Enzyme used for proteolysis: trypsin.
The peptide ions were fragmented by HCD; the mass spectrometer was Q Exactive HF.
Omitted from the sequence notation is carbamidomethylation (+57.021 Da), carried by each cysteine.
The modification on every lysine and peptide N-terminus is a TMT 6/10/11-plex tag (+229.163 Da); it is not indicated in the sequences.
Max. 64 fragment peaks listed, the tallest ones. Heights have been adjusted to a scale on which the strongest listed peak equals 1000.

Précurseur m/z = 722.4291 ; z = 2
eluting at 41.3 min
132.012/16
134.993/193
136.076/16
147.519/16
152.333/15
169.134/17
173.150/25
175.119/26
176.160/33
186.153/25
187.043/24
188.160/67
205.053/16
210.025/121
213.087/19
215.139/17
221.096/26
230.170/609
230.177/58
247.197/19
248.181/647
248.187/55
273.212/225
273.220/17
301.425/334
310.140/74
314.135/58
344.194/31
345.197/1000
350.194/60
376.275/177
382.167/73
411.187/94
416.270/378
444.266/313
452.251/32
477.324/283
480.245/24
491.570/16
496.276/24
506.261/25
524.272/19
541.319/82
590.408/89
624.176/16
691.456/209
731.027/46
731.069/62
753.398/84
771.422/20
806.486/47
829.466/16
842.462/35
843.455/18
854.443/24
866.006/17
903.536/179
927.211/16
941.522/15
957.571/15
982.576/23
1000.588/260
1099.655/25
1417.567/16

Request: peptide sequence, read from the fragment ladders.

The precursor at m/z 722.4291, charge 2+, has a neutral mass of 1442.844 Da.

Starting from water plus a proton (19.018), the y series reads from the C-terminus:
y1 376.275: +357.257 = K(+229.16)
y2 477.324: +101.049 = T
y3 590.408: +113.084 = L/I
y4 691.456: +101.048 = T
y5 806.486: +115.030 = D
y6 903.536: +97.050 = P
y7 1000.588: +97.052 = P
y8 1099.655: +99.067 = V
MH+ - last y ion: 344.20 = D with the terminal +229.16

Stepping through the b ions from the N-terminus, beginning from a proton (1.007):
b1 345.197: +344.190 = D with the terminal +229.16
b2 444.266: +99.069 = V
b3 541.319: +97.053 = P
b5 753.398: +212.079 = maybe D + P; order not shown
b6 854.443: +101.045 = T
Whole peptide (MH+, less water) minus the last b ion: 571.40 = a gap that this step does not resolve

The peptide assignment is DVPPDTITK, for which the calculated mass is 1442.839 Da. The mass differences alone cannot distinguish L from I.

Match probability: 99%
Fragment assignments: 213.087 [internal PD], 215.139 [internal TI], 230.170 [cleaved tag], 310.140 [internal PPD], 314.135 [internal PDT], 345.197 [b1], 376.275 [y1], 411.187 [internal PPDT], 416.270 [a2], 444.266 [b2], 477.324 [y2], 524.272 [internal PPDTI], 541.319 [b3], 590.408 [y3], 691.456 [y4], 753.398 [b5], 806.486 [y5], 854.443 [b6], 903.536 [y6], 982.576 [y7-18], 1000.588 [y7], 1099.655 [y8]